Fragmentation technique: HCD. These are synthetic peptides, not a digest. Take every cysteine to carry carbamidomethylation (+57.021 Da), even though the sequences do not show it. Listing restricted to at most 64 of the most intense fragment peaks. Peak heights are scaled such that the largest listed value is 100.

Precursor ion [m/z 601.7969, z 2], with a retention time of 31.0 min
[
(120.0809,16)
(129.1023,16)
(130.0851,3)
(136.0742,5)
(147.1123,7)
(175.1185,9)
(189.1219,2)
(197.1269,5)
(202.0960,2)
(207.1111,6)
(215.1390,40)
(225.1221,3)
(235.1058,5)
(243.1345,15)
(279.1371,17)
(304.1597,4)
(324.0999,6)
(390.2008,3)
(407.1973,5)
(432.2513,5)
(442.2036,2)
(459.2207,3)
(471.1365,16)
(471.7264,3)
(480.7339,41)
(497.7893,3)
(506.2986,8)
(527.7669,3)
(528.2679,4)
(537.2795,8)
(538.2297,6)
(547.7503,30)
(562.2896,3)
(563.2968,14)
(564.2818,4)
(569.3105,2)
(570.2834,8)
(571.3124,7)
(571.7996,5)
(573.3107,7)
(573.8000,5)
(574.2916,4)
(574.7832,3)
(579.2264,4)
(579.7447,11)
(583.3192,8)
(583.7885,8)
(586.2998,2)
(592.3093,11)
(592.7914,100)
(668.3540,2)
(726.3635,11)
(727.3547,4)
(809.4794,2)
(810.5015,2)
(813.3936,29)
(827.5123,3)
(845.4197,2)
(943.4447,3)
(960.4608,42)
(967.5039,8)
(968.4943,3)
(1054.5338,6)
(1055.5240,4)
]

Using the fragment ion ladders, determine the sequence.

Taking the precursor at m/z 601.7969 with its charge of 2+, we get a neutral mass of 1201.579 Da.

Reading from the C-terminal end, the y series starts at water plus a proton (19.018):
y1 175.1185: +156.1007 = R
y2 304.1597: +129.0412 = E
y3 432.2513: +128.0916 = K
y4 563.2968: +131.0455 = M
y5 726.3635: +163.0667 = Y
y6 813.3936: +87.0301 = S
y7 960.4608: +147.0672 = F
Difference between MH+ and the last y ion: 242.13 = possibly E + L/I, or K + N

Beginning at a proton (1.007), read the b ions from the N-terminus:
b2 243.1345: +242.1272 = possibly E + L/I, or K + N
b3 390.2008: +147.0663 = F

That gives {242.1272}FSYMKER; these steps do not settle the rest.

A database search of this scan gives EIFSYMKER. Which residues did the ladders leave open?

EI accounts for the 242.1272 gap (calc. 242.127).
Calculated mass 1201.580 Da; observed 1201.579 Da.

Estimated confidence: 99%
Interpreted peaks: 120.0809 (F immonium); 136.0742 (Y immonium); 175.1185 (y1); 207.1111 (int. FS-CO); 215.1390 (a2); 225.1221 (b2-H2O); 235.1058 (int. FS); 243.1345 (b2); 304.1597 (y2); 390.2008 (b3); 407.1973 (y6++); 432.2513 (y3); 459.2207 (b4-H2O); 471.7264 (y7-H2O++); 480.7339 (y7++); 528.2679 (y8-H2O++); 537.2795 (y8++); 563.2968 (y4); 592.7914 (precursor-H2O++); 726.3635 (y5); 813.3936 (y6); 943.4447 (y7-NH3); 960.4608 (y7); 1055.5240 (y8-H2O)